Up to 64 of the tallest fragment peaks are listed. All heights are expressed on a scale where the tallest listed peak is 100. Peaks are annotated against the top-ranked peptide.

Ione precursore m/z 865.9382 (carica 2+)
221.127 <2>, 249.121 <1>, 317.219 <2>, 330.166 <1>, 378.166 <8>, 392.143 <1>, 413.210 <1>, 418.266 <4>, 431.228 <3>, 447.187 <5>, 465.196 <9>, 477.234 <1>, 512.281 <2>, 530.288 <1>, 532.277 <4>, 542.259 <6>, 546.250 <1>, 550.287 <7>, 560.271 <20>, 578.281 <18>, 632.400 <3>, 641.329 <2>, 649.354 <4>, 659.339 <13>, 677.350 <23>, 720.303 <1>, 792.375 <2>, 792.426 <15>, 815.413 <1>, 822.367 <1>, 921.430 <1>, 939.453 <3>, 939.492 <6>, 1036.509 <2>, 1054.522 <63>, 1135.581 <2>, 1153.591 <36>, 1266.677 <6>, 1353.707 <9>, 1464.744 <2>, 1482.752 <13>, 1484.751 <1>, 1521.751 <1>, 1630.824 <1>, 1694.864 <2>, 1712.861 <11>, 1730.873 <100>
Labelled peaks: [(317.219, "y3 +LGK"), (418.266, "y4 +T"), (632.400, "y5 +K[hydroxyisobutyryl]"), (792.426, "y6 +C[Carbamidomethyl]"), (939.492, "y7 +F"), (1054.522, "y8 +D"), (1153.591, "y9 +V"), (1266.677, "y10 +L"), (1353.707, "y11 +S"), (1482.752, "y12 +E"), (815.413, "y13(2+) +F"), (249.121, "b2 +TF"), (378.166, "b3 +E"), (465.196, "b4 +S"), (578.281, "b5 +L"), (677.350, "b6 +V"), (792.375, "b7 +D"), (939.453, "b8 +F"), (1036.509, "y8-18"), (1135.581, "y9-18"), (1464.744, "y12-18"), (447.187, "b4-18"), (560.271, "b5-18"), (659.339, "b6-18"), (921.430, "b8-18"), (221.127, "a2"), (550.287, "a5"), (649.354, "a6"), (1730.873, "parent"), (330.166, "internal-ESL"), (477.234, "internal-FESL")]
Match: TFESLVDFC[Carbamidomethyl]K[hydroxyisobutyryl]TLGK - 90%
Modifications: carbamidomethylation on C9 and hydroxyisobutyrylation on K10
Mass error: +1.3 ppm
Explained intensity: 91%
Bond coverage: 11 of 13
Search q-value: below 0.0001
Protein match: Hydroxyacyl-coenzyme A dehydrogenase, mitochondrial (Hadh, Q61425)
Location: 193-206
Organism: Mus musculus
Measured neutral mass: 1729.862 Da

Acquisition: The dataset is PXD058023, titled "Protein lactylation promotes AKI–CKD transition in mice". This sample is of Mus musculus origin. Experimental condition: material: kidney. Proteolytic enzyme: trypsin. MS used: timsTOF Pro. Fragment m/z values are singly charged equivalents where a charge could be assigned, and as recorded otherwise.